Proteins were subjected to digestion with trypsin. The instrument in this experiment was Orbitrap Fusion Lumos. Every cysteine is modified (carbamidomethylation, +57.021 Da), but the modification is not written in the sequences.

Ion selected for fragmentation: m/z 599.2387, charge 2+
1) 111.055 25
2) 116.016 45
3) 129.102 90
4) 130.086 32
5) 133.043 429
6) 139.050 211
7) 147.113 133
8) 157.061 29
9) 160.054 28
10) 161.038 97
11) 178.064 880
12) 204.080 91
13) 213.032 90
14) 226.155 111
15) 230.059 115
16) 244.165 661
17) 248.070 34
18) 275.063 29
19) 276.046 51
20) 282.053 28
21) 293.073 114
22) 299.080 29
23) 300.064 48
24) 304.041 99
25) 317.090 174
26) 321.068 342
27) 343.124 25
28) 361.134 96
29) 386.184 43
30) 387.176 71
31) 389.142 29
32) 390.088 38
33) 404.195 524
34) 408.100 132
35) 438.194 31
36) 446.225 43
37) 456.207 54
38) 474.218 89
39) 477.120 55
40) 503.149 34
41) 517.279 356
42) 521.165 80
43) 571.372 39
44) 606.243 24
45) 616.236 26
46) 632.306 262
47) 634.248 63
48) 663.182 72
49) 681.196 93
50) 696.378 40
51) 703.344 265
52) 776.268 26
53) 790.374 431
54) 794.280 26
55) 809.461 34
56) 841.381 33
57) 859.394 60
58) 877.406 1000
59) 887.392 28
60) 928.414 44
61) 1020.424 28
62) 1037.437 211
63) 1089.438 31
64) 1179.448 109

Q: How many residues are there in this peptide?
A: 10 residues in total.

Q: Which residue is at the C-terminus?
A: Residue: lysine (K).

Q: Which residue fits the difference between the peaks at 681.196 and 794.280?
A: A residue mass of 113.084, that of leucine or isoleucine (L/I), matches the observed gap of 113.084.

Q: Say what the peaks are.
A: 877.406 = y(8), 244.165 = y(2), 404.195 = y(3), 790.374 = y(7), 133.043 = a(1), 517.279 = y(4), 321.068 = b(2), 703.344 = y(6), 632.306 = y(5), 1037.437 = y(9), 147.113 = y(1), 408.100 = b(3), 230.059 = internal CS-H2O, 293.073 = a(2), 226.155 = y(2)-H2O, 361.134 = internal SSAD, 681.196 = b(6), 129.102 = y(1)-H2O, 663.182 = b(6)-H2O, 859.394 = y(8)-H2O, 477.120 = b(4)-H2O, 386.184 = y(3)-H2O, 390.088 = b(3)-H2O, 248.070 = internal CS, 130.086 = y(1)-NH3, 776.268 = b(7)-H2O, 794.280 = b(7)

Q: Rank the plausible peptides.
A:
#1 CCSSADICPK 99%

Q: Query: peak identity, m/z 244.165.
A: Assignment for m/z 244.165: y(2), i.e. the last 2 residues (PK), charge 1+.

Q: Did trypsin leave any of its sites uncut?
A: None.

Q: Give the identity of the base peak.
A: m/z 877.406 = y(8); the last 8 residues (SSADICPK), charge 1+.

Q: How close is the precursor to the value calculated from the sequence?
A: The theoretical value, m/z 599.2385, yields a relative error of +0.4 ppm.